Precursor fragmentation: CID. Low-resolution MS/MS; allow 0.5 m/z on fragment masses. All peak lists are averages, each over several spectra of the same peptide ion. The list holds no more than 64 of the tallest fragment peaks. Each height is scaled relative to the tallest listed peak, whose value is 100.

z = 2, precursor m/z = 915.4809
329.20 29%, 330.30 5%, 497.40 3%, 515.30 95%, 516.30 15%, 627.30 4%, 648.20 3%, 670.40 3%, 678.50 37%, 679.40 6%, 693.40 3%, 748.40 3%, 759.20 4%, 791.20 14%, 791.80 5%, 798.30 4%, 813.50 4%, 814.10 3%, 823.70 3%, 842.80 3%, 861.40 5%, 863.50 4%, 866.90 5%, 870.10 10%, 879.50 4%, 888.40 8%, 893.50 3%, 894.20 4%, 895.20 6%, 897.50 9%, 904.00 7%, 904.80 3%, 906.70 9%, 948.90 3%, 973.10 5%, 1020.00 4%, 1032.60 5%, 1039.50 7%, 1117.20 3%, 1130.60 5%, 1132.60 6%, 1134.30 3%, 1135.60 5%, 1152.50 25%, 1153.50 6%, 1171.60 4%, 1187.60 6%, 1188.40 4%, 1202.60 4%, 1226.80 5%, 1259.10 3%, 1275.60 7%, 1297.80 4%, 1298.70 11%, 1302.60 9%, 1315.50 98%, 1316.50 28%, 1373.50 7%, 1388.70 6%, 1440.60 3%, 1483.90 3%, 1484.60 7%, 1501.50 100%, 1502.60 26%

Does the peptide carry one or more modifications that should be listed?
No modification to report.

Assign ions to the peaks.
{"329.20": "y3", "515.30": "y4", "678.50": "y5", "791.20": "y6", "1032.60": "y8", "1275.60": "y10", "1388.70": "y11", "670.40": "b6", "798.30": "b7", "1039.50": "b9", "1152.50": "b10", "1315.50": "b11", "1501.50": "b12", "1135.60": "b10-NH3", "1298.70": "b11-NH3", "1484.60": "b12-NH3", "906.70": "parent-H2O^2+", "516.30": "y4 iso1", "679.40": "y5 iso1", "1153.50": "b10 iso1", "1316.50": "b11 iso1", "1502.60": "b12 iso1"}

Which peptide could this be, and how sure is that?
ALEQIDQQLLYWPGR, very strong, 99%

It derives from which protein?
Protein mak16 (mak16, Q9UTE6), residues 89 to 103.

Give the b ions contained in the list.
b6, b7, b9, b10, b11 and b12.

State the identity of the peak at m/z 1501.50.
m/z 1501.50 is b12: the first 12 residues (ALEQIDQQLLYW), charge 1+.

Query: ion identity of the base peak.
It is b12 at m/z 1501.50: the first 12 residues (ALEQIDQQLLYW), charge 1+.